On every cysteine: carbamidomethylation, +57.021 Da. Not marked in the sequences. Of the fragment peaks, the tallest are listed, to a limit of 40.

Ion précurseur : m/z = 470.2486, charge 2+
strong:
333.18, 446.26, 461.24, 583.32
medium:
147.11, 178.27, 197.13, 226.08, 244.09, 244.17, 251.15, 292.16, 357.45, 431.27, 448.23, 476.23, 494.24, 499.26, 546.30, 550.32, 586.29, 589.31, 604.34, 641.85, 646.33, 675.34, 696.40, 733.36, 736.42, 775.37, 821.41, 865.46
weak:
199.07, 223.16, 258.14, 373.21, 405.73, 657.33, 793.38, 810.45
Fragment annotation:
ion	m/z
y1 +K	147.11
y4 +ALD	446.26
y5 +H	583.32
y5²⁺	292.16
y6 +I	696.40
y7 +N	810.45
y7²⁺	405.73
b2 +EN	244.09
b4 +IH	494.24
b7 +ALD	793.38
b2-H2O	226.08
b4-H2O	476.23
b7-H2O	775.37
prec-H2O²⁺	461.24
int(IH-CO)	223.16
int(IH)	251.15
Assignment: ENIHALDK (low, 45%) or NEIHALDK (very low, 30%)
Two adjacent residues could be the other way round.
Observed mass: 938.483 Da

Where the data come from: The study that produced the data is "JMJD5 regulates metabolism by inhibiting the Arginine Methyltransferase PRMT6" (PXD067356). Species listed for the study: Homo sapiens and Mus musculus. Sample conditions: genotype: JMJD5 catalytically dead mutant. The protein sample was treated with trypsin for digestion. The peptide ions were fragmented by HCD; the mass spectrometer was Orbitrap Fusion Lumos.